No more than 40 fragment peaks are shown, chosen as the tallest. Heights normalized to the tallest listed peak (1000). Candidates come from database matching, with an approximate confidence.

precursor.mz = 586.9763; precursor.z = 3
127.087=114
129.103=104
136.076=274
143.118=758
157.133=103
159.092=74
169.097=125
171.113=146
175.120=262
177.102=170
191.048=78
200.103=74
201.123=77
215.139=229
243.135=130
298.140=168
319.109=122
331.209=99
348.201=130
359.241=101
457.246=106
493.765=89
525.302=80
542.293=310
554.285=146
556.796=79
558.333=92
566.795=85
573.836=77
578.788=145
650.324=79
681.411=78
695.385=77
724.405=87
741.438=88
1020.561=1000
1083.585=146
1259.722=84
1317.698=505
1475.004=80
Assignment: IEQAPAEPDLHALAQR (90%)
Modifications: none
Molecular formula: C76H123N23O25
Precursor error: +0.6 ppm
Share of listed intensity explained: 38%
Bond coverage: 6 of 15
Source protein: Ribosomal RNA small subunit methyltransferase C (rsmC, Q9HVG4)
Position in protein: 137-152
Organism: Pseudomonas aeruginosa
Order not shown by the fragments: I1-E2, Q3-A4, P5-E7, P8-L10, A12-Q15
Assignments: 175.120 y(1), 558.333 y(5), 348.201 y(6)²⁺, 1020.561 y(9), 1317.698 y(12), 243.135 b(2), 566.795 y(10)-NH3²⁺, 215.139 a(2), 298.140 int. PAE

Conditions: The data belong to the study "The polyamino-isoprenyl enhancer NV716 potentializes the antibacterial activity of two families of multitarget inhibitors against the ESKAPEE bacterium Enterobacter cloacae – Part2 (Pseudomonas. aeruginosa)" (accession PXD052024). The sample was prepared from Pseudomonas aeruginosa BWHPSA046. Recorded for this sample: strain: PAO1; material: total cell lysate; extract: streptavidin enrichment of desthiobiotin-clicked proteins. Cleaved with trypsin. Run on Q Exactive Plus. Fragment peaks have been charge-reduced to 1+ wherever their charge could be determined.